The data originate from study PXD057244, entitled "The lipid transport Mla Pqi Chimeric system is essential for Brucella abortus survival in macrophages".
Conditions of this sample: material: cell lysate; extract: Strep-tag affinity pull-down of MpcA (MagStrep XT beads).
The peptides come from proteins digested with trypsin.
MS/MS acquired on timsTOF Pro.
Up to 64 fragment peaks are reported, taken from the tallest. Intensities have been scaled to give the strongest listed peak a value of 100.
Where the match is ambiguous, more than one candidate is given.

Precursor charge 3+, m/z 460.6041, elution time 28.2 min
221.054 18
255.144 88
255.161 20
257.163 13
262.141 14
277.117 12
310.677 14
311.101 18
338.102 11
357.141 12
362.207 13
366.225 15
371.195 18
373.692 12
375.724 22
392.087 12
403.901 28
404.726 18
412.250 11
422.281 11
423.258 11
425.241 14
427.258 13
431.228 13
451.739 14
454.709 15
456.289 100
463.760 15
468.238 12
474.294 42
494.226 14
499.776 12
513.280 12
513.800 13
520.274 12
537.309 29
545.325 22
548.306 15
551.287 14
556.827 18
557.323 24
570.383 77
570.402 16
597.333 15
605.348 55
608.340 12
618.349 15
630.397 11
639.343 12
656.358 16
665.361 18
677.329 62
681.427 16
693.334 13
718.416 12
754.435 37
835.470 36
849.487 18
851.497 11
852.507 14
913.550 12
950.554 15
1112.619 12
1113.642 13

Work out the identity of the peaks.
mz,ion
262.141,y2 +DK
474.294,y4 +LV
545.325,y5 +A
1112.619,y10
556.827,y10^2
605.348,y11^2 +P
403.901,y11^3
608.340,b6
835.470,b8 +VQ
456.289,y4-18
656.358,y6-17
754.435,y7-18
499.776,y9-17^2
548.306,y10-17^2
537.309,int(PPKDV)
665.361,int(PPKDVQ)
557.323,y10^2+i

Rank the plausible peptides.
VAPPKDVQALVDK - 99%